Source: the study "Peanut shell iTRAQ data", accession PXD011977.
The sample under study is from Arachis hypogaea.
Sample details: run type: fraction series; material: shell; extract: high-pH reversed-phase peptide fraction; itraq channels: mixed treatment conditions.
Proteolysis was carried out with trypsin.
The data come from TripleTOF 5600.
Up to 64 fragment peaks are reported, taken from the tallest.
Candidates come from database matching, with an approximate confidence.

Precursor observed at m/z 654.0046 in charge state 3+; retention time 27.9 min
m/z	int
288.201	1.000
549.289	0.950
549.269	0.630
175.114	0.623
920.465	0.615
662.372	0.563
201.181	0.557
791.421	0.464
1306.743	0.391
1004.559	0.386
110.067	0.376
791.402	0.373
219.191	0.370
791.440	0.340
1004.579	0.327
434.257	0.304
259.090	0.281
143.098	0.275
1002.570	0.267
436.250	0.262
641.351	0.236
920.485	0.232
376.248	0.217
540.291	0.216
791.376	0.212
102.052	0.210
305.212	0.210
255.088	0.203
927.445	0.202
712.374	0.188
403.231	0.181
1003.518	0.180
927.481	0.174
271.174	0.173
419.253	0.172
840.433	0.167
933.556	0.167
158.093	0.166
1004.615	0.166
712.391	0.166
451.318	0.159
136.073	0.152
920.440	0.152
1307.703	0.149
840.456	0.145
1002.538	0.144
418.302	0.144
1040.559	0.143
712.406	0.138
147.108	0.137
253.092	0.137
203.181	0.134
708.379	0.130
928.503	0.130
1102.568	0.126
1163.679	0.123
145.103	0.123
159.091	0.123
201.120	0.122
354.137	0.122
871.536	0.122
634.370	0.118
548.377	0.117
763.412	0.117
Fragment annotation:
288.201 y2
403.231 y3
540.291 y4
712.374 y6
840.433 y7
927.481 y8
1040.559 y9
434.257 b1
549.289 b2
662.372 b3
791.402 b4
920.440 b5
158.093 y1-NH3
271.174 y2-NH3
1102.568 b7-H2O
634.370 a3
763.412 a4
305.212 cleaved tag
Potential peptides:
#1 [+304.2054]-EDLEELSQATHDLR | confident, 99%
Mods: an iTRAQ 8-plex tag on the N-terminus
Chemical formula: C75[13C]7H134N23[15N]O31
Calculated monoisotopic mass: 1958.9852 Da
Precursor mass error: +3.4 ppm
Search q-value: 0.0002
Neutral mass: 1958.992 Da